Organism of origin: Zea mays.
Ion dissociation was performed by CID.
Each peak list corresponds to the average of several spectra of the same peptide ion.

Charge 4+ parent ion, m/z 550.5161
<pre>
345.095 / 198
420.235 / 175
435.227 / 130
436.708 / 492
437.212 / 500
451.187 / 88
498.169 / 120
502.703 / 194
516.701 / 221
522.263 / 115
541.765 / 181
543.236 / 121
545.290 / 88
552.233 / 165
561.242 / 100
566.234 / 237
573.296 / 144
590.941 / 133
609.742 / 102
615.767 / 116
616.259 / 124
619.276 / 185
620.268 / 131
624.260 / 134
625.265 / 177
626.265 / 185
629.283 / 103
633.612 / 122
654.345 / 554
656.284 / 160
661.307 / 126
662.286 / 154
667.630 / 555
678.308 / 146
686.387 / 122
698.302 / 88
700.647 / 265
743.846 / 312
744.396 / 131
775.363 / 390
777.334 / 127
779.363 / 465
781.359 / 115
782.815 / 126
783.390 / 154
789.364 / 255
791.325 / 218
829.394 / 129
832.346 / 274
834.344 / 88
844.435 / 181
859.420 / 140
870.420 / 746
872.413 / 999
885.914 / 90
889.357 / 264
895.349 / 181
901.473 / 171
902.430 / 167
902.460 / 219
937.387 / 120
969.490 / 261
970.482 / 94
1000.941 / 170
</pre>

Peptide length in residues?
Its length is 21 residues.

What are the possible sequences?
* VVDDNVAHADGHVSEPHVSSK (prob. 99%)

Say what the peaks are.
y4 = 420.235 | y6 = 654.345 | y7 = 783.390 | y8 = 870.420 | y9 = 969.490 | y14^2 = 743.846 | y15^2 = 779.363 | y17^2 = 885.914 | y17^3 = 590.941 | y18^3 = 629.283 | y19^2 = 1000.941 | y19^3 = 667.630 | y20^3 = 700.647 | b5 = 543.236 | b12^2 = 615.767 | b6-NH3 = 625.265 | b13-H2O^2 = 656.284 | internal DDN = 345.095 | internal SEPH = 451.187 | b12^2 13C = 616.259 | y9 13C = 970.482